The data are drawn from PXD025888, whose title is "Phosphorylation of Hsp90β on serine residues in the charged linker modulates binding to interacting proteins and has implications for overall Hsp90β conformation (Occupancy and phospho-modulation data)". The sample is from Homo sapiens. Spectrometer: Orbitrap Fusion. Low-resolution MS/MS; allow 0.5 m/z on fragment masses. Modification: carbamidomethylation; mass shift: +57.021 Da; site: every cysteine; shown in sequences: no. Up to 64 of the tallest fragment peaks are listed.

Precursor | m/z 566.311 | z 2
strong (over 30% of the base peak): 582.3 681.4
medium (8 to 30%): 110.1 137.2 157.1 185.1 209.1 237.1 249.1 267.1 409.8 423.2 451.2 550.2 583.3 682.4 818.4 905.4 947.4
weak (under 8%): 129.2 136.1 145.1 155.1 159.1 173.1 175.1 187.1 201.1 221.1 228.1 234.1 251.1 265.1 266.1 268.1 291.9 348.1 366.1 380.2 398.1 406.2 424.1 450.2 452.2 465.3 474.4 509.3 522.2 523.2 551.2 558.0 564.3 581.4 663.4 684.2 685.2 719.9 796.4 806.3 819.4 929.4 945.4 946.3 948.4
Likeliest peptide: ALEHVPNSVR[Label:13C(6)15N(4)] (prob. 99%)
PTMs: a heavy SILAC label on R10
Matched intensity: 60%
Bonds covered: 3 of 9
Protein's organism: Homo sapiens
Measured neutral mass: 1130.607 Da
Labelled peaks:
110.1 → immonium H
157.1 → a2
185.1 → y1 or b2
267.1 → y2-NH3
409.8 → y7++
423.2 → a4
451.2 → b4
452.2 → b4 13C
550.2 → b5
551.2 → b5 13C
564.3 → y5-H2O
582.3 → y5
583.3 → y5 13C
663.4 → y6-H2O
681.4 → y6
682.4 → y6 13C
818.4 → y7
819.4 → y7 13C
947.4 → y8 or b9